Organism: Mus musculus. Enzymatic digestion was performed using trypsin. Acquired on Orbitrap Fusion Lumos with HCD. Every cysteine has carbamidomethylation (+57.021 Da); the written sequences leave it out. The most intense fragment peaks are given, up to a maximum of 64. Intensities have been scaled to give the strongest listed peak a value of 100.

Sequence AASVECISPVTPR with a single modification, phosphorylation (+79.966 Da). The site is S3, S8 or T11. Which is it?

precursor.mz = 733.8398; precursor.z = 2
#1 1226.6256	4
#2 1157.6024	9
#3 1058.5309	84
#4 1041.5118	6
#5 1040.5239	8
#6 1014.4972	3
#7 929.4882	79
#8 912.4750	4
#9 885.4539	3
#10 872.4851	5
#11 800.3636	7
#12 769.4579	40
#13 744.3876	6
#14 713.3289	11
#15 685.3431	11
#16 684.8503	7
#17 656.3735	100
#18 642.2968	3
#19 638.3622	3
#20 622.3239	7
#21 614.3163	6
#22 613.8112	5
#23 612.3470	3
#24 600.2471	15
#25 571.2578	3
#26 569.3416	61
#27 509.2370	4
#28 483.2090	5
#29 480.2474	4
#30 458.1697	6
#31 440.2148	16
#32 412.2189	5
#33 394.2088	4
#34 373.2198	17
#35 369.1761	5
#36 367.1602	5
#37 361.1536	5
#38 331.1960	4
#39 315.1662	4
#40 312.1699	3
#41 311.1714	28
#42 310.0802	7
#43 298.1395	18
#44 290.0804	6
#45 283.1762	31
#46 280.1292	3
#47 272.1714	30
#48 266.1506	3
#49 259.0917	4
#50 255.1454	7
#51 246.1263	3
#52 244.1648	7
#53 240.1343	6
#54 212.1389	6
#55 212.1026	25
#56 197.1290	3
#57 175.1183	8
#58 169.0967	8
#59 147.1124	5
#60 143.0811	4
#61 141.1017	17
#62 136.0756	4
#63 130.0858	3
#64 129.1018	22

S3, not S8, is consistent with y6 at 656.3735, y8 at 929.4882 and y9 at 1058.5309. Checked against y6 at 656.3735, y8 at 929.4882 and y9 at 1058.5309: S3 fits, no fit for T11. The answer is S3, corresponding to AAS(ph)VECISPVTPR.

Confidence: high, 99%
Ions assigned:
143.0811 → b2
175.1183 → y1
197.1290 → int(PV)
212.1026 → b3-H3PO4
255.1454 → y2-NH3
272.1714 → y2
290.0804 → int(EC)
310.0802 → b3
311.1714 → b4-H3PO4
361.1536 → int(CIS)
373.2198 → y3
440.2148 → b5-H3PO4
569.3416 → y5
600.2471 → b6-H3PO4
613.8112 → y11-H3PO4²⁺
614.3163 → y11-H3PO4²⁺ 13C
638.3622 → y6-H2O
656.3735 → y6
684.8503 → parent-H3PO4²⁺
713.3289 → b7-H3PO4
769.4579 → y7
800.3636 → b8-H3PO4
929.4882 → y8
1040.5239 → y9-H2O
1041.5118 → y9-NH3
1058.5309 → y9
1157.6024 → y10
1226.6256 → y11-H3PO4